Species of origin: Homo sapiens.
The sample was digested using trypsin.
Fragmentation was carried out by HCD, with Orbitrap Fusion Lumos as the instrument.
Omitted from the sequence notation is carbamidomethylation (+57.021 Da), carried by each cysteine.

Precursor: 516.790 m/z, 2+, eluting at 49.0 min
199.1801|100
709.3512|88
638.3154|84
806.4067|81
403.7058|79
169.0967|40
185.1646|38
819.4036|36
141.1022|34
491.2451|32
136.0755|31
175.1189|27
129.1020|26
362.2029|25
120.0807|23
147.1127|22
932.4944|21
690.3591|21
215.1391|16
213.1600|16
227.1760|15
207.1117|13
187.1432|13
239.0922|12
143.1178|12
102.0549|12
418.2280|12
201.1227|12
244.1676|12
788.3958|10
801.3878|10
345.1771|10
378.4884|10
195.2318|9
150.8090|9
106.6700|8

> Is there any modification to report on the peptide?
None.

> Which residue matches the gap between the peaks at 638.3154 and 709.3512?
The residue matching the gap of 71.0358 is alanine (A), residue mass 71.0371.

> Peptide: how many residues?
The peptide has 9 residues.

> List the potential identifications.
LLPAFENTK
Confidence in the match: firm, 99%

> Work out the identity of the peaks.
[(102.0549, "Imm-E"), (120.0807, "Imm-F"), (129.1020, "y1-H2O"), (141.1022, "internal PA-CO"), (147.1127, "y1"), (169.0967, "internal PA"), (199.1801, "a2"), (227.1760, "b2"), (345.1771, "y3-NH3"), (362.2029, "y3"), (403.7058, "y7++"), (491.2451, "y4"), (638.3154, "y5"), (709.3512, "y6"), (788.3958, "y7-H2O"), (806.4067, "y7")]